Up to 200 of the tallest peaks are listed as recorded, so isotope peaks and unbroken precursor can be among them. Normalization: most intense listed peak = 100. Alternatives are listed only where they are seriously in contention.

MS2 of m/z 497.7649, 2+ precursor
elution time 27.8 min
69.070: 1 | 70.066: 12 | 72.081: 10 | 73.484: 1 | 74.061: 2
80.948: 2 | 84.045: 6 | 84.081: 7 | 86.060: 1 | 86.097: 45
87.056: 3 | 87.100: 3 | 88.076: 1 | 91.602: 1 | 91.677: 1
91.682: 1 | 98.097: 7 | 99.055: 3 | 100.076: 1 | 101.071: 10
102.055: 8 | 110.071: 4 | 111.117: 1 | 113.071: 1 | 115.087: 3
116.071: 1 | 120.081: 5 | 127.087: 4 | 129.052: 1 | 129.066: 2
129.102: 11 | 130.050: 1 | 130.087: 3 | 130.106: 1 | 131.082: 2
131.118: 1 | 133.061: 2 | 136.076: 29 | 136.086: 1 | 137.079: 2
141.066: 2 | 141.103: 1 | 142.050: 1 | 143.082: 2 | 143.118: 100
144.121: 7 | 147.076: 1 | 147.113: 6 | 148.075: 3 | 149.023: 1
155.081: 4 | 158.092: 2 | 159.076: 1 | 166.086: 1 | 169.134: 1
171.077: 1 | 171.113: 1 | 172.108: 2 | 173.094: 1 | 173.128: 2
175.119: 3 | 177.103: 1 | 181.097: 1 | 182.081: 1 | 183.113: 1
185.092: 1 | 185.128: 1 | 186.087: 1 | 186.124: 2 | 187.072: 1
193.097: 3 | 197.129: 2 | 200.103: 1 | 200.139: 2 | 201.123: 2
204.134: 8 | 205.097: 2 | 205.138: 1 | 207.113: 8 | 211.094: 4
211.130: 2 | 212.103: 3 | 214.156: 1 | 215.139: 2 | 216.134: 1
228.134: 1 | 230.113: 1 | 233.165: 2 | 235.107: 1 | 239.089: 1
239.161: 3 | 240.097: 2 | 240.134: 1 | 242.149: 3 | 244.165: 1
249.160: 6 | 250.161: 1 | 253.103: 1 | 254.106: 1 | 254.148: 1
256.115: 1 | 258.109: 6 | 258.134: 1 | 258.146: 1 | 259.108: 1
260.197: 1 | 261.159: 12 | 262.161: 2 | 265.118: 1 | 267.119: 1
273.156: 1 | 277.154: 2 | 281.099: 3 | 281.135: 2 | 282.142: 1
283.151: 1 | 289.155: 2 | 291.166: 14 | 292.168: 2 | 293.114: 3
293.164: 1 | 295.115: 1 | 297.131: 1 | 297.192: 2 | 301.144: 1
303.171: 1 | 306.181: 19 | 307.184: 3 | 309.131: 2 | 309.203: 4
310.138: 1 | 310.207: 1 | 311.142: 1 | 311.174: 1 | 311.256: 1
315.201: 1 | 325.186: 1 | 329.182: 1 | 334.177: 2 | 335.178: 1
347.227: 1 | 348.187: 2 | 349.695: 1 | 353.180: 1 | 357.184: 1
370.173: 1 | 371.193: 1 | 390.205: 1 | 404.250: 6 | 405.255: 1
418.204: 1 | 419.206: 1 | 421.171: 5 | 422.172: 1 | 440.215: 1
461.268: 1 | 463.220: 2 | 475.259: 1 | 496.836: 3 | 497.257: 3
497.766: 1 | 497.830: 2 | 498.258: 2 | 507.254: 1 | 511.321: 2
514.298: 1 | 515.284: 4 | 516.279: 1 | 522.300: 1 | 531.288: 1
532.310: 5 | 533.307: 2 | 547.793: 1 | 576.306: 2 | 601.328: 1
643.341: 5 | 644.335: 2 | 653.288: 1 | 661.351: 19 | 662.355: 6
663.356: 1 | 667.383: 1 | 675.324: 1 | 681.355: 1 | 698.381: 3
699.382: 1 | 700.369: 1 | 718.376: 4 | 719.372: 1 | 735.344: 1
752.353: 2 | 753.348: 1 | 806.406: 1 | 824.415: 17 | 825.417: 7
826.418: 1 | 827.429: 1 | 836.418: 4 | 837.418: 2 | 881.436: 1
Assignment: [+57.0215]-LYEQLSGK
Certainty: leaning, 70%
Also possible: none in contention
Fragment assignments: imm E-H2O at 84.05; imm K-NH3 at 84.08; imm L/I at 86.10; imm L/I M+1 at 87.10; imm Q at 101.07; imm E at 102.06; y1-H2O at 129.10; y1-NH3 at 130.09; y1-H2O M+1 at 130.11; imm Y at 136.08; imm Y M+1 at 137.08; a1 at 143.12; a1 M+1 at 144.12; y1 at 147.11; b1 at 171.11; int LS-CO at 173.13; int LS-H2O at 183.11; y2-H2O at 186.12; int LS at 201.12; y2 at 204.13; y2 M+1 at 205.14; int QL-CO at 214.16; int EQ-CO at 230.11; int EQ-H2O at 240.10; int QL at 242.15; int EQ at 258.11; y5-NH3²⁺ at 258.15; int YE-CO at 265.12; y3-H2O at 273.16; y3 at 291.17; y3 M+1 at 292.17; int YE at 293.11; a2 at 306.18; a2 M+1 at 307.18; int QLS at 329.18; b2 at 334.18; b2 M+1 at 335.18; int EQL-H2O at 353.18; int EQL at 371.19; y4 at 404.25; y4 M+1 at 405.26; int YEQ at 421.17; int YEQ M+1 at 422.17; b3 at 463.22; precursor²⁺ at 497.77; y5-H2O at 514.30; y5-NH3 at 515.28; y5 at 532.31; y6-H2O at 643.34; y6 at 661.35; y6 M+1 at 662.36; y6 M+2 at 663.36; y7-H2O at 806.41; y7 at 824.42; y7 M+1 at 825.42; y7 M+2 at 826.42; y7 M+3 at 827.43

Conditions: Runs compare knockout and wild-type samples across two acquisition batches. The later batch pairs liver and lung samples from individual knockout and wild-type animals; the earlier batch splits samples into H and L groups. Conditions of this sample: genotype: wild type; material: lung. Enzyme used for proteolysis: trypsin. Fragmentation mode: HCD.